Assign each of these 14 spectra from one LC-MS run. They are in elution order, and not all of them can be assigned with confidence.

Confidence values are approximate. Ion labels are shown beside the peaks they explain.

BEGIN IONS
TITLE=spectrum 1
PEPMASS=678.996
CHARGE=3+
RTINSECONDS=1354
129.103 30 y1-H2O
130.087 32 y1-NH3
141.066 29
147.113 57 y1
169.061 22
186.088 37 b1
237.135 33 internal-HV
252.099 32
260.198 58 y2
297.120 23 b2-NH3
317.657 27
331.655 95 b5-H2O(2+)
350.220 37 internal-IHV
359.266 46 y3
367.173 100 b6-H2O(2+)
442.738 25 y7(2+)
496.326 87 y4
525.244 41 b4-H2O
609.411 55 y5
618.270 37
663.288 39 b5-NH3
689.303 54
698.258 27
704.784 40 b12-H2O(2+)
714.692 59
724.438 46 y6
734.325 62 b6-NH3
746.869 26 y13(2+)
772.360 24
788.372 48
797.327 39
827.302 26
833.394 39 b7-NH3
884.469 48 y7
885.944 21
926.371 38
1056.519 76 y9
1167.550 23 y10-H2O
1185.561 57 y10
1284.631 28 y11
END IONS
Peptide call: [+57.0215]-QQTQHAVEGDC[+57.0215]DIHVLK, probability 60%

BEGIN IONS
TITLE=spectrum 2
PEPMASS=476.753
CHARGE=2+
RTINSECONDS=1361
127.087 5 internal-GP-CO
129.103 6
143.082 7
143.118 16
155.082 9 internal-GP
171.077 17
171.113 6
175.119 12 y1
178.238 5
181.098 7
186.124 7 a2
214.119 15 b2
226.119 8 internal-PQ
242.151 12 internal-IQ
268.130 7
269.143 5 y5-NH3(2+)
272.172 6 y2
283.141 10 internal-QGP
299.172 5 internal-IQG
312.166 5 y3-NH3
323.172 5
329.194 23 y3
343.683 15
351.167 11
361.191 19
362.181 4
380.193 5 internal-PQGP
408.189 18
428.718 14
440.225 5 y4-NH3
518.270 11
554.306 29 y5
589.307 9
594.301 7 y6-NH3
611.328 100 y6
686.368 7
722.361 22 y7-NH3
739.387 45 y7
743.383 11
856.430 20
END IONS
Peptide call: [+43.0058]-GIQGPQGPR, probability 85%
PTMs: carbamylation on the N-terminus; Calculated monoisotopic mass: 951.4886 Da; Share of listed intensity explained: 61%; Cleavages seen: 6 of 8; Order not fixed by the main ion series: G1-I2, P5-Q6

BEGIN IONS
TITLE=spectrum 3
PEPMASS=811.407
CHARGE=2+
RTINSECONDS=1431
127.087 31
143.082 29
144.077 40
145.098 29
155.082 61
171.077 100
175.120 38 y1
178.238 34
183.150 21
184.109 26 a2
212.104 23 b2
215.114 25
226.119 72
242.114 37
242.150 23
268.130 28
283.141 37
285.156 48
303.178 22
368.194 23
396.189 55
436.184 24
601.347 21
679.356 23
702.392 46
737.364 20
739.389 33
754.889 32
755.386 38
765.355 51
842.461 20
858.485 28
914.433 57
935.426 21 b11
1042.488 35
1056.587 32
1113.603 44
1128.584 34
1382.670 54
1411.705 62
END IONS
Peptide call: [+57.0215]-GPPGESGAAGPTGPIGSR, probability 35%; else PGGAAAEGAGPGAARGAQR, probability 25%

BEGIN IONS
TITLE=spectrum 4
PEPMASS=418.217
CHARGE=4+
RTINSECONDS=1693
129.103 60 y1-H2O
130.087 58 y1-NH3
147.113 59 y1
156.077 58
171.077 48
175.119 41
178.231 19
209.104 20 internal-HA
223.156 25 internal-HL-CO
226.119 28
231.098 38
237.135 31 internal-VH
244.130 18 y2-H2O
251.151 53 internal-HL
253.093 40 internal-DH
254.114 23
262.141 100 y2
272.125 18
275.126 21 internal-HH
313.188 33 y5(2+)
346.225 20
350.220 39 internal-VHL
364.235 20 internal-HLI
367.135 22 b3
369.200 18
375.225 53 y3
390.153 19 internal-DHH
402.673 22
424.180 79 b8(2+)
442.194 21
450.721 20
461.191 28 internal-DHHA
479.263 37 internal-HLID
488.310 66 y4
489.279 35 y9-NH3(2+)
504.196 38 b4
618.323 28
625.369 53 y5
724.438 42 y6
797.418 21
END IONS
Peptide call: [+43.0058]-ADHHATNGVVHLIDK, probability 85%
PTMs: carbamylation on the N-terminus; Calculated monoisotopic mass: 1668.8332 Da; Share of listed intensity explained: 71%; Cleavages seen: 9 of 14; Order not fixed by the main ion series: A1-H3, A5-G8

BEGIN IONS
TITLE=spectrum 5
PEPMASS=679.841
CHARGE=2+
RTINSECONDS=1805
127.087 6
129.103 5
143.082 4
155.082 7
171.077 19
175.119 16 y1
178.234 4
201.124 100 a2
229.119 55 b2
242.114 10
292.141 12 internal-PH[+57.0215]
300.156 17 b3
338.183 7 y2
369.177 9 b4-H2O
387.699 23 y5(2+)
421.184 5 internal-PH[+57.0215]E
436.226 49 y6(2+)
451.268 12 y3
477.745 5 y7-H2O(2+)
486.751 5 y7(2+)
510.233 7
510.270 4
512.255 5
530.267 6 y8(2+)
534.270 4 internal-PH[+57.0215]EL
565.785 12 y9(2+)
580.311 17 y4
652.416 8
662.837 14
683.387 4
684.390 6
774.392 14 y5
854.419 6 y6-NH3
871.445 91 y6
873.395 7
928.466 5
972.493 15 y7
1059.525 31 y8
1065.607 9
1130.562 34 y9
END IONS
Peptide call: DIASTPH[+57.0215]ELYR, probability 75%

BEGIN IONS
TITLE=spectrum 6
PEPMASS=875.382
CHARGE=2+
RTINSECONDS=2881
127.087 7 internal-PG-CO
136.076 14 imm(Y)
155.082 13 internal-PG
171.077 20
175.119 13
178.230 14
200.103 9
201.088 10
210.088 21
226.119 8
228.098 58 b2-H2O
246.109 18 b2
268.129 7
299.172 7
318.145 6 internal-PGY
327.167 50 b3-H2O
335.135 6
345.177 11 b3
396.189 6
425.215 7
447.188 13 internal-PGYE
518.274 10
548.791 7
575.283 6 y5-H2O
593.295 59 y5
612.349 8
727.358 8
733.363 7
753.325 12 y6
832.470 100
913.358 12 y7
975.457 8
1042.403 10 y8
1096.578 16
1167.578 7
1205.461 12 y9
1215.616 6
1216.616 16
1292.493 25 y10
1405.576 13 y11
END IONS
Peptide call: [+57.0215]-STVISYEC[+57.0215]C[+57.0215]PGYEK, probability 70%

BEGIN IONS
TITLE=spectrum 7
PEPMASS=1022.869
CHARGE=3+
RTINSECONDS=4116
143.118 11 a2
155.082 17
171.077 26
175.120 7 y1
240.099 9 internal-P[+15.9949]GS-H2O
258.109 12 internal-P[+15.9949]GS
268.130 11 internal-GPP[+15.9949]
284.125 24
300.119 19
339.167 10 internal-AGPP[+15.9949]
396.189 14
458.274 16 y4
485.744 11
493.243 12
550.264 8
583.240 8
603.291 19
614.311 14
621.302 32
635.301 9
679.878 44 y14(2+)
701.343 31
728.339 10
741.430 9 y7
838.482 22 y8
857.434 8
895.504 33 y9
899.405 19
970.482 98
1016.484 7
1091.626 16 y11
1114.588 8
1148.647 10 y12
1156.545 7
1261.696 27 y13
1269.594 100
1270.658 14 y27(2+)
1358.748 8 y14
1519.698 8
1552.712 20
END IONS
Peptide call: GLP[+15.9949]GSVGQQGRP[+15.9949]GATGQAGPP[+15.9949]GPVGPP[+15.9949]GLP[+15.9949]GLR, probability 35%

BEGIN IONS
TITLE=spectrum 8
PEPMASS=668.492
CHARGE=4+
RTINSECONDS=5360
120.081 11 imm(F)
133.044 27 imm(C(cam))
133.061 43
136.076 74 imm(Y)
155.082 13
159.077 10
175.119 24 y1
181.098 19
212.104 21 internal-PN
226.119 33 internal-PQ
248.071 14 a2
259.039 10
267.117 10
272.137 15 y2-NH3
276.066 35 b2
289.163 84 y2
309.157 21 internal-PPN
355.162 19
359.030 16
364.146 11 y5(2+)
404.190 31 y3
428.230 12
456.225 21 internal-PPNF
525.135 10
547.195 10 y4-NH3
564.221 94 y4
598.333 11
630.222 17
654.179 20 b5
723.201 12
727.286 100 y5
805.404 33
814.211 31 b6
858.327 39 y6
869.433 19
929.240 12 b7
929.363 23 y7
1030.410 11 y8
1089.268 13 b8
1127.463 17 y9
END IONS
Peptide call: DC[+57.0215]PQEC[+57.0215]DC[+57.0215]PPNFPTAMYC[+57.0215]DNR with an aluminium ion in place of three protons (+23.958 Da) (unlocalised), probability 90%

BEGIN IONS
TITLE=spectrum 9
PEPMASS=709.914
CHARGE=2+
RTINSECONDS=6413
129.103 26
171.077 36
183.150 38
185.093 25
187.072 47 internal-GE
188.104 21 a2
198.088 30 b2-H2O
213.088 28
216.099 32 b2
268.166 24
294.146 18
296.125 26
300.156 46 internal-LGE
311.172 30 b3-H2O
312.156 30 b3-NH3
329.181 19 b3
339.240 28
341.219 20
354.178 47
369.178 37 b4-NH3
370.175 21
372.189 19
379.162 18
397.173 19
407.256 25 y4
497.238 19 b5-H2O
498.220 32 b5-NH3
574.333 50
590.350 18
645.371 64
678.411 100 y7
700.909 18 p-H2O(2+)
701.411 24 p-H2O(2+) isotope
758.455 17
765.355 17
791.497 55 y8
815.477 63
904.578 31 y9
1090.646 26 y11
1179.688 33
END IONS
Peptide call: QSLGELIGTLNAAK[+4.0251], probability 90%
PTMs: a SILAC label on K14; Calculated monoisotopic mass: 1417.8079 Da; Share of listed intensity explained: 49%; Cleavages seen: 6 of 13; Order not fixed by the main ion series: Q1-S2, G4-E5, G8-L10, N11-K14

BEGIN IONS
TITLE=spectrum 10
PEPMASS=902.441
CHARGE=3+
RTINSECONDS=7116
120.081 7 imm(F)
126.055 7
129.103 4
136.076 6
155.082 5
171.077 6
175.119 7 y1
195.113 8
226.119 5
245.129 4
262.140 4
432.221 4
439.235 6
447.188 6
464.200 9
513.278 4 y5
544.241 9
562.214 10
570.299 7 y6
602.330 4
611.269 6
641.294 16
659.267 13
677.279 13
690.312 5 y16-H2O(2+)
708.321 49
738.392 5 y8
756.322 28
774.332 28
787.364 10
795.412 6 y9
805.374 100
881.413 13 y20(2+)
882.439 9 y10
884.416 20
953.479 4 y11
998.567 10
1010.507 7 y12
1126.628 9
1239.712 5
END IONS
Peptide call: GFTGLQGLP[+15.9949]GPP[+15.9949]GPSGDQGASGPAGPSGPR, probability 35%

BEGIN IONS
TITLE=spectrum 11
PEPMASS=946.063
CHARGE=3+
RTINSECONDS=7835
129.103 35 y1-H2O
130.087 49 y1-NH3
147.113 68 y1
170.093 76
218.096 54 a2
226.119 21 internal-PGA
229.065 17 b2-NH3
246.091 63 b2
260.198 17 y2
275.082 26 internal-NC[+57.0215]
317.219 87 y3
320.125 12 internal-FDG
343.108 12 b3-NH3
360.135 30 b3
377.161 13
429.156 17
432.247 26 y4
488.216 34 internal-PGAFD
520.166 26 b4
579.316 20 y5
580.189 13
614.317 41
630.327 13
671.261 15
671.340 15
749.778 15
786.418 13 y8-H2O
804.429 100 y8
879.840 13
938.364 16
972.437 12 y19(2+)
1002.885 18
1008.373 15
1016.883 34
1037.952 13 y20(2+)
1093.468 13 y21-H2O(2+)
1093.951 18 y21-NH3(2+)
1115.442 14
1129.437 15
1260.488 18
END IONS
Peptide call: NMNC[+57.0215]IEMGGNPLENSGFEPGAFDGLK, carrying a calcium ion in place of two protons (+37.947 Da) at an undetermined site, probability 40%

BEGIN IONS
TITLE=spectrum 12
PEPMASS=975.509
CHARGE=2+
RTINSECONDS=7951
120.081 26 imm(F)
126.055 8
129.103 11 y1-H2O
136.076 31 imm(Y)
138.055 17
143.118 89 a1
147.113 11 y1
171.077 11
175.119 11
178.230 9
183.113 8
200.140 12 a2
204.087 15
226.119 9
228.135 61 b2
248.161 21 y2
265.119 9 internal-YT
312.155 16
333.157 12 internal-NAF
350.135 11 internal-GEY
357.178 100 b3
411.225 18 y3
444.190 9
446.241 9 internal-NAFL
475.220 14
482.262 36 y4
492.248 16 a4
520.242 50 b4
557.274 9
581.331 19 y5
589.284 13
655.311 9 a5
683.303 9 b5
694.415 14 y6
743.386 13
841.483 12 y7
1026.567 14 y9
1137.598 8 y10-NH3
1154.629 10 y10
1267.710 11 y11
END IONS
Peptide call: [+57.0215]-LGEYYLQNAFLVAYTK, probability 75%

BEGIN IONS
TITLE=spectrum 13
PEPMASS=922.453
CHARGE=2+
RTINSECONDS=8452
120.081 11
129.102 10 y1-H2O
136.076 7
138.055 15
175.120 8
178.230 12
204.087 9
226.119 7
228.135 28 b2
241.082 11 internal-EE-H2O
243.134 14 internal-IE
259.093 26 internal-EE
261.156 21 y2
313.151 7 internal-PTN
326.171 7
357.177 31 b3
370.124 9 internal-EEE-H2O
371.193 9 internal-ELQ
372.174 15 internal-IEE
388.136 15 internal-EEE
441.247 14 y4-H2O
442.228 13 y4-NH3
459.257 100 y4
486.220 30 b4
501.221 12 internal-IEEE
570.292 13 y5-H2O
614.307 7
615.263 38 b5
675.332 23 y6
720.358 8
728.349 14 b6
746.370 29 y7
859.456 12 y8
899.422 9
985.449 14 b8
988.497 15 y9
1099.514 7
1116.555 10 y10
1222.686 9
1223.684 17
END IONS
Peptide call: [+43.0058]-AIEEELQEIASEPTNK, probability 90%
PTMs: carbamylation on the N-terminus; Calculated monoisotopic mass: 1842.8847 Da; Share of listed intensity explained: 80%; Cleavages seen: 11 of 15; Order not fixed by the main ion series: A1-I2, S11-E12, P13-T14, N15-K16

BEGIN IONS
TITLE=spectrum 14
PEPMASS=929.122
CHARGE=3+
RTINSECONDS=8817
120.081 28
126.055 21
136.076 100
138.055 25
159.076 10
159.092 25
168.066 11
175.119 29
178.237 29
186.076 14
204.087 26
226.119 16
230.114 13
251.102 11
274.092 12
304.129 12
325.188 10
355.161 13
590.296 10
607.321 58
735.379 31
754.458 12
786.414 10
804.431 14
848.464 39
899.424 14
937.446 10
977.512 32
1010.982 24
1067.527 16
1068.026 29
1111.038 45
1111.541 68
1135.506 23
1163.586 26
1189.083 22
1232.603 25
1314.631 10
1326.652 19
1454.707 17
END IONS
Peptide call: not identified

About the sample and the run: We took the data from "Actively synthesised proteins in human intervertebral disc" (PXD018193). The sample is from Homo sapiens. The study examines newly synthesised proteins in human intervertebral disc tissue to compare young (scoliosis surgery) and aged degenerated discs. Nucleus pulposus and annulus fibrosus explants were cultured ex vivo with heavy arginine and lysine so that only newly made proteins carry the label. Sample details: material: annulus fibrosus; clinical group: adolescent idiopathic scoliosis (young, non-degenerated); treatment: ex vivo explant culture with heavy arginine and lysine in hypoxia (1% oxygen); time: 7 days; medium: arginine- and lysine-free alpha-MEM with 10% dialysed FBS, Arg6 and Lys4. Digestion: trypsin. Measured on Orbitrap Fusion Lumos (HCD).